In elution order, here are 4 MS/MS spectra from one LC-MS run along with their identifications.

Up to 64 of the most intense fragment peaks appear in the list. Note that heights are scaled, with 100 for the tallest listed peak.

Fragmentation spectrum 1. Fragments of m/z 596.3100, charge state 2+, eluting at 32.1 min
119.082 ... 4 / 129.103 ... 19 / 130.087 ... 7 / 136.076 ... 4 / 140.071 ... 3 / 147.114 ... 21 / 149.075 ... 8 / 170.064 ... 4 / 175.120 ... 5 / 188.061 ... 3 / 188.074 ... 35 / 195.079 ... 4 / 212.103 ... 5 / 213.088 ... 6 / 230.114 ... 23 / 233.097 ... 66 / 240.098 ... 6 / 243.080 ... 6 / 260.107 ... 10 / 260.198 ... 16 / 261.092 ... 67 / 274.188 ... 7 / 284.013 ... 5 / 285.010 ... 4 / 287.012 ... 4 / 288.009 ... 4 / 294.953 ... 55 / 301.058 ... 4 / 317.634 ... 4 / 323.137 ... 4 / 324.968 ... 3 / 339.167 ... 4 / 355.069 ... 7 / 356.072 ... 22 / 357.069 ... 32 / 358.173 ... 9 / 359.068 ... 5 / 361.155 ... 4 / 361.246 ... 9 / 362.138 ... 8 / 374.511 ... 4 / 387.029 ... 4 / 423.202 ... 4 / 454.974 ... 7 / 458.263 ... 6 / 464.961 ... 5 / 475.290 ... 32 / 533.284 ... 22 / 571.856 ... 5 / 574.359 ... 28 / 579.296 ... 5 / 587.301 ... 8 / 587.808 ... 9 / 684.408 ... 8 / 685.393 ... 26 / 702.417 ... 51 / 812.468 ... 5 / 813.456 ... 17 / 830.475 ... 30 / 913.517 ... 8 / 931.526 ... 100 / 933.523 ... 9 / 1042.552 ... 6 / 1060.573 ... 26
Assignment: MQ[Deamidated]TQQVNTLK - high
Explained intensity: 65%
Order not fixed by the main ion series: none
Fragment matches:
119.082 ... 4 <?> / 129.103 ... 19 <y1-H2O> / 130.087 ... 7 <y1-NH3> / 136.076 ... 4 <?> / 140.071 ... 3 <?> / 147.114 ... 21 <y1> / 149.075 ... 8 <?> / 170.064 ... 4 <?> / 175.120 ... 5 <?> / 188.061 ... 3 <?> / 188.074 ... 35 <?> / 195.079 ... 4 <?> / 212.103 ... 5 <internal-TQ-H2O> / 213.088 ... 6 <?> / 230.114 ... 23 <internal-TQ> / 233.097 ... 66 <a2> / 240.098 ... 6 <?> / 243.080 ... 6 <b2-H2O> / 260.107 ... 10 <?> / 260.198 ... 16 <y2> / 261.092 ... 67 <b2> / 274.188 ... 7 <?> / 284.013 ... 5 <?> / 285.010 ... 4 <?> / 287.012 ... 4 <?> / 288.009 ... 4 <?> / 294.953 ... 55 <?> / 301.058 ... 4 <?> / 317.634 ... 4 <?> / 323.137 ... 4 <?> / 324.968 ... 3 <?> / 339.167 ... 4 <?> / 355.069 ... 7 <?> / 356.072 ... 22 <?> / 357.069 ... 32 <?> / 358.173 ... 9 <internal-TQQ> / 359.068 ... 5 <?> / 361.155 ... 4 <?> / 361.246 ... 9 <y3> / 362.138 ... 8 <b3> / 374.511 ... 4 <?> / 387.029 ... 4 <?> / 423.202 ... 4 <?> / 454.974 ... 7 <?> / 458.263 ... 6 <y4-NH3> / 464.961 ... 5 <?> / 475.290 ... 32 <y4> / 533.284 ... 22 <?> / 571.856 ... 5 <?> / 574.359 ... 28 <y5> / 579.296 ... 5 <?> / 587.301 ... 8 <prec-H2O++> / 587.808 ... 9 <?> / 684.408 ... 8 <y6-H2O> / 685.393 ... 26 <y6-NH3> / 702.417 ... 51 <y6> / 812.468 ... 5 <y7-H2O> / 813.456 ... 17 <y7-NH3> / 830.475 ... 30 <y7> / 913.517 ... 8 <y8-H2O> / 931.526 ... 100 <y8> / 933.523 ... 9 <?> / 1042.552 ... 6 <y9-H2O> / 1060.573 ... 26 <y9>

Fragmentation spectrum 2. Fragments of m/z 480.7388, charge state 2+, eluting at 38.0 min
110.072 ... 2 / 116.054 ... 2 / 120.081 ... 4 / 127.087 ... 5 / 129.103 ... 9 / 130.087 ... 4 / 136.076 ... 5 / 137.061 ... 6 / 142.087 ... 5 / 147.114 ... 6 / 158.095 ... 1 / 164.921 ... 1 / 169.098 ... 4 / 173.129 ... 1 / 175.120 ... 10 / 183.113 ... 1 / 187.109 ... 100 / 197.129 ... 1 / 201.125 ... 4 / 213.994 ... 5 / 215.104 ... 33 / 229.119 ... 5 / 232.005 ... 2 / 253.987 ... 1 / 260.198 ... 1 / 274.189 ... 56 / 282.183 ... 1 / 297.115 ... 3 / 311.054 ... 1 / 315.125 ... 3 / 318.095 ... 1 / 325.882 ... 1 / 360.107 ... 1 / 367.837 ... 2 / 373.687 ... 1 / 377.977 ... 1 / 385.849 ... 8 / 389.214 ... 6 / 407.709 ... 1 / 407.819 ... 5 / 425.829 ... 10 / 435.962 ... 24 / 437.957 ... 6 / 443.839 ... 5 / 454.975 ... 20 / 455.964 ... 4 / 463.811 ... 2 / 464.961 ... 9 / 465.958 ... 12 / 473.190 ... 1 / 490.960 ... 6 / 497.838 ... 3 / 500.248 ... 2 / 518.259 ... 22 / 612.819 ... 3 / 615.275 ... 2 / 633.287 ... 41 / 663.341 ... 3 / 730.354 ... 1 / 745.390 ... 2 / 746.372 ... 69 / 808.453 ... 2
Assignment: DVLN[Deamidated]EDVR - high
Explained intensity: 63%
Order not fixed by the main ion series: D1-V2
Fragment matches:
110.072 ... 2 <?> / 116.054 ... 2 <?> / 120.081 ... 4 <?> / 127.087 ... 5 <?> / 129.103 ... 9 <?> / 130.087 ... 4 <?> / 136.076 ... 5 <?> / 137.061 ... 6 <?> / 142.087 ... 5 <?> / 147.114 ... 6 <?> / 158.095 ... 1 <y1-NH3> / 164.921 ... 1 <?> / 169.098 ... 4 <?> / 173.129 ... 1 <?> / 175.120 ... 10 <y1> / 183.113 ... 1 <?> / 187.109 ... 100 <a2> / 197.129 ... 1 <?> / 201.125 ... 4 <internal-LN[Deamidated]-CO> / 213.994 ... 5 <?> / 215.104 ... 33 <b2> / 229.119 ... 5 <internal-LN[Deamidated]> / 232.005 ... 2 <?> / 253.987 ... 1 <?> / 260.198 ... 1 <?> / 274.189 ... 56 <y2> / 282.183 ... 1 <?> / 297.115 ... 3 <?> / 311.054 ... 1 <?> / 315.125 ... 3 <?> / 318.095 ... 1 <?> / 325.882 ... 1 <?> / 360.107 ... 1 <internal-N[Deamidated]ED> / 367.837 ... 2 <?> / 373.687 ... 1 <y6++> / 377.977 ... 1 <?> / 385.849 ... 8 <?> / 389.214 ... 6 <y3> / 407.709 ... 1 <?> / 407.819 ... 5 <?> / 425.829 ... 10 <?> / 435.962 ... 24 <?> / 437.957 ... 6 <?> / 443.839 ... 5 <?> / 454.975 ... 20 <?> / 455.964 ... 4 <?> / 463.811 ... 2 <?> / 464.961 ... 9 <?> / 465.958 ... 12 <?> / 473.190 ... 1 <internal-LN[Deamidated]ED> / 490.960 ... 6 <?> / 497.838 ... 3 <?> / 500.248 ... 2 <y4-H2O> / 518.259 ... 22 <y4> / 612.819 ... 3 <?> / 615.275 ... 2 <y5-H2O> / 633.287 ... 41 <y5> / 663.341 ... 3 <?> / 730.354 ... 1 <?> / 745.390 ... 2 <?> / 746.372 ... 69 <y6> / 808.453 ... 2 <?>

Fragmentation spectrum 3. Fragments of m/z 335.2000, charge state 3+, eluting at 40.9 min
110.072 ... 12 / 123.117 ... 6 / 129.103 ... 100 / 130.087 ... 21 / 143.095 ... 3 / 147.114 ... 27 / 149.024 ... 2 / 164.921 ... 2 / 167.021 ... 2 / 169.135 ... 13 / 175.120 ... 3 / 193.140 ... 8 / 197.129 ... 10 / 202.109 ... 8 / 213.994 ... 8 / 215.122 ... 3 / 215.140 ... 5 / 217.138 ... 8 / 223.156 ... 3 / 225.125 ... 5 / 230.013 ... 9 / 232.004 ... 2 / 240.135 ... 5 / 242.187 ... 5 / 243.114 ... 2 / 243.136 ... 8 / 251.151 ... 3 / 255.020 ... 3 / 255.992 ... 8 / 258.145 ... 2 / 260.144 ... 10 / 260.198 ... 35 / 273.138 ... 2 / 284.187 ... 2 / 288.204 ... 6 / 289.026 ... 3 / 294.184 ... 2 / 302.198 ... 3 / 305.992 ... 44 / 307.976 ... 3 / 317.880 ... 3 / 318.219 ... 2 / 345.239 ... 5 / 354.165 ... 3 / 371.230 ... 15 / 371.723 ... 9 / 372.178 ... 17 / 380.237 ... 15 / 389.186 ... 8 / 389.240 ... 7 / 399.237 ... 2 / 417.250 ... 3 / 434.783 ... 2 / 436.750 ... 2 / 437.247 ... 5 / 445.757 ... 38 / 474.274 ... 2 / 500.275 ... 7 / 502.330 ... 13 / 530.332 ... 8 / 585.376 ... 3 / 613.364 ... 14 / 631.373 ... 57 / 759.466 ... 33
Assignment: IMKELEIK - fairly high
Explained intensity: 70%
Order not fixed by the main ion series: none
Fragment matches:
110.072 ... 12 <?> / 123.117 ... 6 <?> / 129.103 ... 100 <y1-H2O> / 130.087 ... 21 <y1-NH3> / 143.095 ... 3 <?> / 147.114 ... 27 <y1> / 149.024 ... 2 <?> / 164.921 ... 2 <?> / 167.021 ... 2 <?> / 169.135 ... 13 <?> / 175.120 ... 3 <?> / 193.140 ... 8 <?> / 197.129 ... 10 <?> / 202.109 ... 8 <?> / 213.994 ... 8 <?> / 215.122 ... 3 <?> / 215.140 ... 5 <internal-EL-CO> / 217.138 ... 8 <a2> / 223.156 ... 3 <?> / 225.125 ... 5 <internal-EL-H2O> / 230.013 ... 9 <?> / 232.004 ... 2 <?> / 240.135 ... 5 <internal-KE-H2O> / 242.187 ... 5 <y2-H2O> / 243.114 ... 2 <?> / 243.136 ... 8 <internal-EL> / 251.151 ... 3 <?> / 255.020 ... 3 <?> / 255.992 ... 8 <?> / 258.145 ... 2 <internal-KE> / 260.144 ... 10 <internal-MK> / 260.198 ... 35 <y2> / 273.138 ... 2 <?> / 284.187 ... 2 <?> / 288.204 ... 6 <?> / 289.026 ... 3 <?> / 294.184 ... 2 <?> / 302.198 ... 3 <?> / 305.992 ... 44 <?> / 307.976 ... 3 <?> / 317.880 ... 3 <?> / 318.219 ... 2 <?> / 345.239 ... 5 <?> / 354.165 ... 3 <internal-ELE-H2O> / 371.230 ... 15 <y3-H2O> / 371.723 ... 9 <y6-NH3++> / 372.178 ... 17 <internal-ELE> / 380.237 ... 15 <y6++> / 389.186 ... 8 <internal-MKE> / 389.240 ... 7 <y3> / 399.237 ... 2 <?> / 417.250 ... 3 <?> / 434.783 ... 2 <?> / 436.750 ... 2 <y7-H2O++> / 437.247 ... 5 <y7-NH3++> / 445.757 ... 38 <y7++> / 474.274 ... 2 <?> / 500.275 ... 7 <internal-KELE> / 502.330 ... 13 <y4> / 530.332 ... 8 <?> / 585.376 ... 3 <?> / 613.364 ... 14 <y5-H2O> / 631.373 ... 57 <y5> / 759.466 ... 33 <y6>

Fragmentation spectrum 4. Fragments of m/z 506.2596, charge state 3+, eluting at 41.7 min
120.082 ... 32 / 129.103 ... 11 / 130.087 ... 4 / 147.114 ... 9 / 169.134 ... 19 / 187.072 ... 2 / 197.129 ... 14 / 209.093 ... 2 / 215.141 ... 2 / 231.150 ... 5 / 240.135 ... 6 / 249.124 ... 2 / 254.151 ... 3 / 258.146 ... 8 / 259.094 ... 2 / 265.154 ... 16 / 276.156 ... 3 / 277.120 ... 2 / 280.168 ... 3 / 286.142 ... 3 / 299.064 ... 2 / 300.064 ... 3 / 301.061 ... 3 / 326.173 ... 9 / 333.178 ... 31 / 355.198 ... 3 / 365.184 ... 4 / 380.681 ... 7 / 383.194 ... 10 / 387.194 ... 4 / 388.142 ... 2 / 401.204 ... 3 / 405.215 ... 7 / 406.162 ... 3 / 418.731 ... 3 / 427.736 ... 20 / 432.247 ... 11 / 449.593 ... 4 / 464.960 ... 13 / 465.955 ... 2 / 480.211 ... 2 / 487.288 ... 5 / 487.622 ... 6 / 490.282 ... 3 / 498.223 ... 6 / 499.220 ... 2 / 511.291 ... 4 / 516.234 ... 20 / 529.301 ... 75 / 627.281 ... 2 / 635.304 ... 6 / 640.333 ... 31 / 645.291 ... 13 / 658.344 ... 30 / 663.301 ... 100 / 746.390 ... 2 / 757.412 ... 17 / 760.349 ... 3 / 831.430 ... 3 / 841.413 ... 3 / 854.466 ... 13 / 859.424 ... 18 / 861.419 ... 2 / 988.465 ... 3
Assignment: KEQ[Deamidated]EFPVEPVGEK - high
Explained intensity: 87%
Order not fixed by the main ion series: K1-E2, Q3-E4
Fragment matches:
120.082 ... 32 <imm. F> / 129.103 ... 11 <y1-H2O> / 130.087 ... 4 <y1-NH3> / 147.114 ... 9 <y1> / 169.134 ... 19 <internal-PV-CO> / 187.072 ... 2 <internal-GE> / 197.129 ... 14 <internal-PV> / 209.093 ... 2 <?> / 215.141 ... 2 <?> / 231.150 ... 5 <?> / 240.135 ... 6 <b2-H2O> / 249.124 ... 2 <internal-EF-CO> / 254.151 ... 3 <internal-PVG> / 258.146 ... 8 <b2> / 259.094 ... 2 <internal-EQ[Deamidated]> / 265.154 ... 16 <y5++> / 276.156 ... 3 <y2> / 277.120 ... 2 <internal-EF> / 280.168 ... 3 <?> / 286.142 ... 3 <internal-VGE> / 299.064 ... 2 <?> / 300.064 ... 3 <?> / 301.061 ... 3 <?> / 326.173 ... 9 <internal-PVE> / 333.178 ... 31 <y3> / 355.198 ... 3 <?> / 365.184 ... 4 <?> / 380.681 ... 7 <b6++> / 383.194 ... 10 <internal-EPVG> / 387.194 ... 4 <?> / 388.142 ... 2 <?> / 401.204 ... 3 <?> / 405.215 ... 7 <?> / 406.162 ... 3 <internal-Q[Deamidated]EF> / 418.731 ... 3 <y8-H2O++> / 427.736 ... 20 <y8++> / 432.247 ... 11 <y4> / 449.593 ... 4 <?> / 464.960 ... 13 <?> / 465.955 ... 2 <?> / 480.211 ... 2 <?> / 487.288 ... 5 <?> / 487.622 ... 6 <?> / 490.282 ... 3 <?> / 498.223 ... 6 <b4-H2O> / 499.220 ... 2 <?> / 511.291 ... 4 <y5-H2O> / 516.234 ... 20 <b4> / 529.301 ... 75 <y5> / 627.281 ... 2 <?> / 635.304 ... 6 <a5> / 640.333 ... 31 <y6-H2O> / 645.291 ... 13 <b5-H2O> / 658.344 ... 30 <y6> / 663.301 ... 100 <b5> / 746.390 ... 2 <?> / 757.412 ... 17 <y7> / 760.349 ... 3 <b6> / 831.430 ... 3 <a7> / 841.413 ... 3 <b7-H2O> / 854.466 ... 13 <y8> / 859.424 ... 18 <b7> / 861.419 ... 2 <?> / 988.465 ... 3 <b8>

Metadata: Sample: Homo sapiens. Enzyme used for proteolysis: trypsin. Fragmentation used: HCD.